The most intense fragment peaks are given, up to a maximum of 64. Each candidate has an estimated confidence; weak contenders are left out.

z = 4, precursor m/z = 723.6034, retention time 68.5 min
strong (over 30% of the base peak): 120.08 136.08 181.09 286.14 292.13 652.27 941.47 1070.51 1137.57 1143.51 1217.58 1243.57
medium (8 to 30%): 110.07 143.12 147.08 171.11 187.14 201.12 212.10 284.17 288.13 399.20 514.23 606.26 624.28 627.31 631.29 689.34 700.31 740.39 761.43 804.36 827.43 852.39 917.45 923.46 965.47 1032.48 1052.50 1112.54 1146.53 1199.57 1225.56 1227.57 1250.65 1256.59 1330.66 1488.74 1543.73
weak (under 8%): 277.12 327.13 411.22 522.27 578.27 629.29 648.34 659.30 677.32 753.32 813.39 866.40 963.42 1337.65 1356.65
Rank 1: YQVGDHITGGDIFGTIFENSLLDDHK
Conf.: very strong
Other candidates: none found
Formula: C129H191N33O43 | Monoisotopic mass: 2890.3774 Da | Precursor mass error: +2.5 ppm | Cleavages seen: 15 of 25 | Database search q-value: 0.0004 | Measured neutral mass: 2890.384 Da | Order taken from the database: Y1-Q2, V3-H6, T8-D11, G14-T15, D24-K26
Ions assigned:
immonium H	110.07
immonium F	120.08
immonium Y	136.08
int SL	201.12
b2+	292.13
y3+	399.20
y4+	514.23
y5+	627.31
b6+	700.31
y6+	740.39
b7+	813.39
y7+	827.43
y8-H2O+	923.46
y8+	941.47
y9-H2O+	1052.50
y9+	1070.51
b11+	1143.51
y10-H2O+	1199.57
y10+	1217.58
b12+	1256.59
y11+	1330.66
y13+	1488.74
b15-H2O+	1543.73
Another precursor seems to contribute: GLDIPNVTHVINFDLPNDIDDYVHR, charge 4, m/z 723.61; its peaks: b2+ 171.11, b3+ 286.14, y5+ 689.34, y6+ 804.36, y7+ 917.45, y8+ 1032.48, y10+ 1243.57, y11+ 1356.65

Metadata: Peptides were produced with trypsin as the protease.